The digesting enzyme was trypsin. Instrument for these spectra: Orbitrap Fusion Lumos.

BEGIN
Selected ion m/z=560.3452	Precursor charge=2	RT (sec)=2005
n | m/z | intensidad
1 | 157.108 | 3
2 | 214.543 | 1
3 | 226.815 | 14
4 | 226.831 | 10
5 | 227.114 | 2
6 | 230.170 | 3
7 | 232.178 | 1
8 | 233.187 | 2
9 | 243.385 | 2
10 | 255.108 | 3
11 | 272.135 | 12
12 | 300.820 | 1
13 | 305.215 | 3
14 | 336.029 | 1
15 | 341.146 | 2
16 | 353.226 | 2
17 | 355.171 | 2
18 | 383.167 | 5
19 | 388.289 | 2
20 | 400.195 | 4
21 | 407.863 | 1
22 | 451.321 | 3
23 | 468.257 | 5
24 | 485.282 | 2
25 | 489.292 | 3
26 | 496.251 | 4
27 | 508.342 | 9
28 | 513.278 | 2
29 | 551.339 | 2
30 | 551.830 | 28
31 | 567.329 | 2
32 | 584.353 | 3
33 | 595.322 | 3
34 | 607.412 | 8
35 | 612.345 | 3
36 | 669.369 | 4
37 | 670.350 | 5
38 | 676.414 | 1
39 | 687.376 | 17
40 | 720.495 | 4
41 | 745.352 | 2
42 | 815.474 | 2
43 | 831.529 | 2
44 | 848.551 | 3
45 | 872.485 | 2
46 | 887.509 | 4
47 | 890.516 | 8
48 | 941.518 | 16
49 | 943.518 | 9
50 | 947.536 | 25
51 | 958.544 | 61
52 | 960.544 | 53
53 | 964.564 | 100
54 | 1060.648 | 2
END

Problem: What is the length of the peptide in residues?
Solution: Its length is 7 residues.

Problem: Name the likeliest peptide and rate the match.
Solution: RDQLVGK(tmtpro)
Probability: 99%

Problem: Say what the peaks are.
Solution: 255.108 b2-NH3 | 272.135 b2 | 305.215 intact tag | 383.167 b3-NH3 | 400.195 b3 | 451.321 y1 | 485.282 a4 | 496.251 b4-NH3 | 508.342 y2 | 513.278 b4 | 551.339 precursor-H2O++ | 551.830 precursor-NH3++ | 584.353 a5 | 595.322 b5-NH3 | 607.412 y3 | 612.345 b5 | 669.369 b6 | 720.495 y4 | 831.529 y5-NH3 | 848.551 y5

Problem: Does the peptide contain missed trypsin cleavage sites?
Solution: Count: 1. Location: after R1.